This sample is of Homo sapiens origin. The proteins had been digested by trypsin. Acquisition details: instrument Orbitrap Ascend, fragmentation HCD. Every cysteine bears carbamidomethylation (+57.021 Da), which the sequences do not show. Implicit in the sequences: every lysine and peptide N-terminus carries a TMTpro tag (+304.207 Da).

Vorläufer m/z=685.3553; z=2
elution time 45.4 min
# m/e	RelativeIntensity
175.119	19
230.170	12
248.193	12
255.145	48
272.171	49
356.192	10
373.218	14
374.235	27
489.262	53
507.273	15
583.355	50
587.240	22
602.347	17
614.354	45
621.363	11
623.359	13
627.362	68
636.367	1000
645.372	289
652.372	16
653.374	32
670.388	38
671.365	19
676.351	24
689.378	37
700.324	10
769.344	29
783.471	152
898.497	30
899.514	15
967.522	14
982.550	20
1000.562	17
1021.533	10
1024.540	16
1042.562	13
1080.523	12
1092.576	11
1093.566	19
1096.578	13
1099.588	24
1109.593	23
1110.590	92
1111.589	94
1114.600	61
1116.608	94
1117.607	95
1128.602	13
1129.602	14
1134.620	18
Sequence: S(ph)DISPLTPR
Certainty: near certain, 99%
Lower-ranked matches: none found
Modified residues: phosphorylation on S1; Chemical formula: C50[13C]7H98N13[15N]2O21P; Theoretical neutral mass: 1368.6975 Da; Share of listed intensity explained: 58%; Bonds covered: 7 of 8; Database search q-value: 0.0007; Species: Homo sapiens; Neutral mass: 1368.696 Da
Fragment annotation: 175.119 (y1), 272.171 (y2), 373.218 (y3), 583.355 (y5), 670.388 (y6), 783.471 (y7), 898.497 (y8), 587.240 (b2), 700.324 (b3), 255.145 (y2-NH3), 356.192 (y3-NH3), 652.372 (y6-H2O), 489.262 (b2-H3PO4), 602.347 (b3-H3PO4), 689.378 (b4-H3PO4), 769.344 (b4-H2O), 899.514 (b6-H3PO4), 1000.562 (b7-H3PO4), 1080.523 (b7-H2O), 636.367 (prec-H3PO4++), 676.351 (prec-H2O++)